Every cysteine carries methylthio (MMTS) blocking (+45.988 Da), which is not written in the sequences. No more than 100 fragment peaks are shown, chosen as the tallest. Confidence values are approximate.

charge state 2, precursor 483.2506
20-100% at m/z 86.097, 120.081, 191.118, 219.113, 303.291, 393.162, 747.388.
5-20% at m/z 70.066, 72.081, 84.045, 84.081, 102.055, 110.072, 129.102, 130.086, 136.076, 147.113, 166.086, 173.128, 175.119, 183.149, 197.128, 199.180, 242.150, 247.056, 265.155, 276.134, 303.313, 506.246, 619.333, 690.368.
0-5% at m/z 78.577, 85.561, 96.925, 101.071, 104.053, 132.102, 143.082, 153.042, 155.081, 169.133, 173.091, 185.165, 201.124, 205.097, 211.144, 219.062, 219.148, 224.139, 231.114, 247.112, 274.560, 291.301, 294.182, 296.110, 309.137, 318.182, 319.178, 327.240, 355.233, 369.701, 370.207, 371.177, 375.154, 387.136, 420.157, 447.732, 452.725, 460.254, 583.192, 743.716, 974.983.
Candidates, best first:
* AFGALLPCK (prob. 0.99)
Molecular formula: C44H72N10O10S2
Monoisotopic mass: 964.4874 Da
Precursor mass error: -0.8 ppm
Cleavages seen: 8 of 8
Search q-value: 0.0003
Neutral mass: 964.487 Da
Cleavage: one end was not made by the enzyme
Residues whose order the peaks leave open: none
Labelled peaks: 70.066 imm(P); 84.081 imm(K-NH3); 86.097 imm(L/I); 120.081 imm(F); 129.102 y1-H2O; 130.086 y1-NH3; 147.113 y1; 183.149 int(LP-CO); 191.118 a2; 205.097 int(FG); 211.144 int(LP); 219.062 int(PC-CO); 219.113 b2; 242.150 int(GAL); 247.056 int(PC); 276.134 b3; 296.110 y2; 355.233 int(GALL); 375.154 y3-H2O; 393.162 y3; 447.732 y8²⁺; 460.254 b5; 506.246 y4; 619.333 y5; 690.368 y6; 747.388 y7

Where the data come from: The analysed material came from Mus musculus. Protease used: trypsin. Fragmentation used: HCD.